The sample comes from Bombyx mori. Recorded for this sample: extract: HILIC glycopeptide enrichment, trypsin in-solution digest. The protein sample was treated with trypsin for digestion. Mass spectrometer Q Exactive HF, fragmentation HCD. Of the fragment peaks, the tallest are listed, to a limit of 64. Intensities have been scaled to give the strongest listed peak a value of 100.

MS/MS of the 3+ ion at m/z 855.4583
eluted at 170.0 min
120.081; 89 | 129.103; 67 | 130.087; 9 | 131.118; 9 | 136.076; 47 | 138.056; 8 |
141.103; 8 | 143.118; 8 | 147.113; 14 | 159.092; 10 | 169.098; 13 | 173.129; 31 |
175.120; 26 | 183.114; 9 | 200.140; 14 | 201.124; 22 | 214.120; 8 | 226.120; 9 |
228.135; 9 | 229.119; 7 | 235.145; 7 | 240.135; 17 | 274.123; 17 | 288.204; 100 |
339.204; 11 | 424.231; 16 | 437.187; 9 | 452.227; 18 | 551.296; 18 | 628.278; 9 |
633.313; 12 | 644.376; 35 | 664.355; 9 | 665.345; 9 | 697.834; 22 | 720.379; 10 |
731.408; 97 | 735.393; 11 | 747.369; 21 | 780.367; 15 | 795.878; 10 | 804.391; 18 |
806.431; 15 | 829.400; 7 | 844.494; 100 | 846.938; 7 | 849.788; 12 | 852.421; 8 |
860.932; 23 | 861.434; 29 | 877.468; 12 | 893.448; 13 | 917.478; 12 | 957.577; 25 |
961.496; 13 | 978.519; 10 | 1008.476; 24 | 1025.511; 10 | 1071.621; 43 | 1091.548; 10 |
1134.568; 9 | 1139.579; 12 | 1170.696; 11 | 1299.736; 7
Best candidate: VTNHVNDLDKEEVNIISGALDLR
Estimated confidence: 99%
Elemental formula: C109H182N32O39
Monoisotopic mass: 2563.3242 Da
Share of listed intensity explained: 62%
Bonds covered: 16 of 22
From protein: Metal transporter CNNM4 (A0A8R1WHP0)
Precursor neutral mass: 2563.353 Da
Matched peaks: 173.129 a2 | 175.120 y1 | 183.114 b2-H2O | 200.140 internal-NI-CO | 201.124 b2 | 214.120 internal-VN | 228.135 internal-NI | 229.119 internal-DL | 288.204 y2 | 424.231 a4 | 452.227 b4 | 551.296 b5 | 633.313 b11++ | 644.376 y6 | 665.345 b6 | 697.834 b12++ | 731.408 y7 | 747.369 b13++ | 780.367 b7 | 795.878 b14-NH3++ | 804.391 b14++ | 844.494 y8 | 852.421 b15-NH3++ | 860.932 b15++ | 861.434 b15++ 13C | 893.448 b8 | 917.478 b16++ | 957.577 y9 | 1008.476 b9 | 1071.621 y10 | 1170.696 y11 | 1299.736 y12
Likely interfering peptide: LC(cam)YVALDFEQEM(ox)ATAAASTSLEK, charge 3, m/z 855.41; its peaks: 147.113 y1 | 274.123 b2 | 437.187 b3 | 664.355 y6 | 720.379 b6 | 735.393 y7 | 806.431 y8 | 877.468 y9 | 978.519 y10